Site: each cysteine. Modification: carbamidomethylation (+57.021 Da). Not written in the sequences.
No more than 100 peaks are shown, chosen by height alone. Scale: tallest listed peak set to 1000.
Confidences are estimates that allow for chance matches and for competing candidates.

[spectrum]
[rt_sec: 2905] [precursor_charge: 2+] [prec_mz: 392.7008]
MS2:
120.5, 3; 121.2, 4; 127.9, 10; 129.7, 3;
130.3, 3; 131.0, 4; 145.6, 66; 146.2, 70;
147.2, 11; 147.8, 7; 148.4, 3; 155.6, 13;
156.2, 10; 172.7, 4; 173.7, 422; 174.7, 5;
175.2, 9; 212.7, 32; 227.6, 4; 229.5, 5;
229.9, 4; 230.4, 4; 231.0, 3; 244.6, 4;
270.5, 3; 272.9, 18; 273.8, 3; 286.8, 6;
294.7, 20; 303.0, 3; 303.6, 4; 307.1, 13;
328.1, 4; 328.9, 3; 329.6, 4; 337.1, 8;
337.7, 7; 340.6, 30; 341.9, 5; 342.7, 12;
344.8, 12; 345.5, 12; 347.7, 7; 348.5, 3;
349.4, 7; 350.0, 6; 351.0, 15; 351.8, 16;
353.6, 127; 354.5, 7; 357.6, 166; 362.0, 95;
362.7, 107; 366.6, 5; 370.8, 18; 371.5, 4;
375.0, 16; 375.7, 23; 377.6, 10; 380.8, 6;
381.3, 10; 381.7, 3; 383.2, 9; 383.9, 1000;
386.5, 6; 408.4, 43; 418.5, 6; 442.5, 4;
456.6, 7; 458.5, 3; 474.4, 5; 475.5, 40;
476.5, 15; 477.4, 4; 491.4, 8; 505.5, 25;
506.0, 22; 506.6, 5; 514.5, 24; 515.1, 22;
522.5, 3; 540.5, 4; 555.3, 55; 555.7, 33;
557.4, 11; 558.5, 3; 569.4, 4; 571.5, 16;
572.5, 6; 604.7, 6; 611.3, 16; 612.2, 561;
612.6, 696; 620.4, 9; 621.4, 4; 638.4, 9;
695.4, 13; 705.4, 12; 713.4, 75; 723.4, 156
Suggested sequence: ATGFNFK
Chance of being right: 99%
PTMs: none
Formula: C37H53N9O10
Calculated mass: 783.3915 Da
Mass error: -5.7 ppm
Backbone bonds with an ion: 3 of 6
Species: Prymnesium parvum
Precursor neutral mass: 783.387 Da
Residues the ladder does not order: G3-F4, N5-K7
Fragment annotation:
y3 408.4
y5 612.6
y6 713.4
y6(2+) 357.6
precursor-H2O(2+) 383.9

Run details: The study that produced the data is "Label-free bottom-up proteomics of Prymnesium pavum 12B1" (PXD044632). The sample is from Prymnesium parvum. Sample conditions: strain: 12B1; material: lyophilized cell pellet; extract: tryptic peptides (urea/SDS lysate). Digestion: trypsin. Note that the data were acquired on Orbitrap Fusion with CID fragmentation. Fragment m/z values are accurate only to about 0.5.